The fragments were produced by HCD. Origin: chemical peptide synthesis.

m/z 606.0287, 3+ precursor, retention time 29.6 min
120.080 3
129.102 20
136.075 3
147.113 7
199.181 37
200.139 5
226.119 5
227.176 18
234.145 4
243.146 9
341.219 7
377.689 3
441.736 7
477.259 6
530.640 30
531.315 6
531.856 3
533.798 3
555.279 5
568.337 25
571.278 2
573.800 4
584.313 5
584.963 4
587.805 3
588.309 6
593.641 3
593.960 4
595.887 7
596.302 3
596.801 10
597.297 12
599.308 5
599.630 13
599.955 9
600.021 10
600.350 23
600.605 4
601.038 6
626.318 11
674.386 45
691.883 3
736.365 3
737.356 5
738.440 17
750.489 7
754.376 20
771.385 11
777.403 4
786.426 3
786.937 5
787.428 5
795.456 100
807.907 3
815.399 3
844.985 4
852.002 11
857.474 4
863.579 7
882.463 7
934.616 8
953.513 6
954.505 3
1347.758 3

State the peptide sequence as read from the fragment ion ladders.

A neutral mass of 1815.064 Da follows from the precursor at m/z 606.0287 with charge 3+.

Take water plus a proton (19.018) as the start and read the y series from the C-terminus:
y1 147.113: +128.095 = K
y2 234.145: +87.032 = S
y ion 555.279: +321.134 = an unassigned stretch
y ion 626.318: +71.039 = A
y ion 754.376: +128.058 = Q
y ion 882.463: +128.087 = K
y ion 953.513: +71.050 = A
y ion 1347.758: +394.245 = an unassigned stretch
Delta (MH+ - last y): 468.31 = an unassigned stretch

Reading the b ions from the N-terminus, with a proton (1.007) as the start:
b2 227.176: +226.169 = tentatively L/I + L/I
b3 341.219: +114.043 = N
b ion 750.489: +409.270 = an unassigned stretch
b ion 863.579: +113.090 = L/I
b ion 934.616: +71.037 = A

Between the cleavages of b 341.219 and y 1347.758, by the precursor mass: 128.10 = K
Between the cleavages of b 750.489 and y 1347.758, by the precursor mass: 281.17 = an unassigned stretch

What the steps support is {226.169}NK{281.17}LAKQA{321.134}SK; they leave the rest open. L = Leu or Ile.

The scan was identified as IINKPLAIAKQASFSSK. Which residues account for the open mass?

II accounts for the 226.169 gap (calc. 226.168).
PLA accounts for the 281.17 gap (calc. 281.174).
SFS accounts for the 321.134 gap (calc. 321.132).
Calculated mass 1815.062 Da; observed 1815.064 Da.

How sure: confident
What each peak is: 147.113 (y1); 234.145 (y2); 555.279 (y5); 626.318 (y6); 754.376 (y7); 377.689 (y7 2+); 882.463 (y8); 441.736 (y8 2+); 953.513 (y9); 477.259 (y9 2+); 533.798 (y10 2+); 1347.758 (y13); 674.386 (y13 2+); 738.440 (y14 2+); 795.456 (y15 2+); 530.640 (y15 3+); 852.002 (y16 2+); 568.337 (y16 3+); 227.176 (b2); 341.219 (b3); 750.489 (b7); 863.579 (b8); 934.616 (b9); 531.856 (b10 2+); 595.887 (b11 2+); 129.102 (y1-H2O); 736.365 (y7-H2O); 737.356 (y7-NH3); 786.937 (y15-NH3 2+); 199.181 (a2); 600.021 (parent-H2O 3+); 600.350 (parent-NH3 3+); 200.139 (int AK); 243.146 (int NK); 120.080 (immonium F)